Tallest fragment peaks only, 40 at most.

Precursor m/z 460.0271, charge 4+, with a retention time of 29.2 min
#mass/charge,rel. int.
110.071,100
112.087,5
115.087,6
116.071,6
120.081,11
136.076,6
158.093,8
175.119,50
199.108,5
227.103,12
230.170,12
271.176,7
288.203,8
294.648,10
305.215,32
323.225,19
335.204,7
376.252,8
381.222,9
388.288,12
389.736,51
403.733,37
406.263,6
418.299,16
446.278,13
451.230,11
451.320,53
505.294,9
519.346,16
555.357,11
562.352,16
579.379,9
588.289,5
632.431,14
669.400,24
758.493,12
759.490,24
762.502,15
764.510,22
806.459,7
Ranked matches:
1. (+304.21)-IHNHLPEIQK(+304.21) (secure)
Mods: a TMTpro tag on the N-terminus and a TMTpro tag on K10 | Molecular formula: C71[13C]14H139N19[15N]4O21 | Precursor mass error: -4.0 ppm | Explained intensity: 44% | Bond coverage: 6 of 9 | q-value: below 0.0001 | From protein: Mitochondrial inner membrane protein OXA1L (OXA1L, Q15070) | Residues: 169-178 | Species: Homo sapiens | Stretches of unproven order: L5-I8
Fragment annotation: 451.320: y(1), 579.379: y(2), 418.299: b(1), 555.357: b(2), 669.400: b(3), 335.204: b(3)++, 806.459: b(4), 403.733: b(4)++, 562.352: y(2)-NH3, 110.071: imm(H), 305.215: tag ion

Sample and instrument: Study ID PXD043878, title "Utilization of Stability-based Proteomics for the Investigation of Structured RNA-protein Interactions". The sample derives from Homo sapiens. Sample details: strain: LNCaP; material: nuclear lysate. Protein digestion was performed with trypsin. Spectra were acquired by HCD fragmentation; the instrument was Orbitrap Exploris 480.